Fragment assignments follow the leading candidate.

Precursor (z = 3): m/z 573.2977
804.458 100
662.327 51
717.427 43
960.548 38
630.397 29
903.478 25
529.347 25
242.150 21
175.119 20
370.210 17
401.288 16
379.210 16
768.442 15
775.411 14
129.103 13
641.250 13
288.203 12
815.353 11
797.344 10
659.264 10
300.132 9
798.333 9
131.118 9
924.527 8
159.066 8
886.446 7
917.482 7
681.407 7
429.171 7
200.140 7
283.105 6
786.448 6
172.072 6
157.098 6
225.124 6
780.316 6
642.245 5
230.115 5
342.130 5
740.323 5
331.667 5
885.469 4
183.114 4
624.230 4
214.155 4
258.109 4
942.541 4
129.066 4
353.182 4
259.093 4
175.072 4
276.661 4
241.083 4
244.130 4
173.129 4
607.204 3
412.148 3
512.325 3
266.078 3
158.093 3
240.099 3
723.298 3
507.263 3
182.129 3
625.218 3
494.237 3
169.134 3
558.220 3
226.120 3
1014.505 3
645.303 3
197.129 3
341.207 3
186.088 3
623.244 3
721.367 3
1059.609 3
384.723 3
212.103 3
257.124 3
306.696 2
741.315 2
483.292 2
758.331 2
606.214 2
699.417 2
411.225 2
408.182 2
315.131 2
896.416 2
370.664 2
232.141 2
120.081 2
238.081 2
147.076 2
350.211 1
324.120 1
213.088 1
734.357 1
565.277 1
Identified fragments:
ion	m/z
y1 +R	175.119
y2 +I	288.203
y3 +L	401.288
y4 +Q	529.347
y5 +T	630.397
y6 +S	717.427
y7 +S	804.458
y9 +GV	960.548
y10 +V	1059.609
b2 +NG	172.072
b3 +Q	300.132
b4 +E	429.171
b5 +E	558.220
b6 +T	659.264
b7 +V	758.331
b8 +G	815.353
y1-NH3	158.093
y4-NH3	512.325
y5-H2O 2+	306.696
y6-H2O	699.417
y6-H2O 2+	350.211
y7-H2O	786.448
y9-H2O	942.541
b3-NH3	283.105
b4-NH3	412.148
b6-H2O	641.250
b7-H2O	740.323
b8-H2O	797.344
b8-NH3	798.333
b9-H2O	896.416
int(VG-CO)	129.103
int(SS-CO)	147.076
int(VG)	157.098
int(SS)	175.072
int(GQ)	186.088
int(TQ-H2O)	212.103
int(GVS-H2O)	226.120
int(TQ)	230.115
int(QE-H2O)	240.099
int(EE-H2O)	241.083
int(GVS)	244.130
int(QE)	258.109
int(EE)	259.093
int(GQE)	315.131
Call: NGQEETVGVSSTQLIR
Probability correct: 0.99
Modified residues: none; Chemical formula: C70H120N22O28; Calculated monoisotopic mass: 1716.8642 Da; Mass error: +4.1 ppm; Share of listed intensity explained: 58%; Backbone bonds with an ion: 14 of 15; Order not shown by the fragments: N1-G2
Another precursor seems to contribute: LQQLPADFGR [z=2] - y2 232.141, b2 242.150, b3 370.210, y3 379.210, b4 483.292, y4 494.237, y5 565.277, y6 662.327, y7 775.411

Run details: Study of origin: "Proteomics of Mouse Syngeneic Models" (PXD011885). Biological source: Mus musculus. Sample details: strain: A20; tumor type: B cell lymphoma; extract: membrane-enriched fraction. The digest was prepared with trypsin. Spectra from Q Exactive, fragmentation method HCD.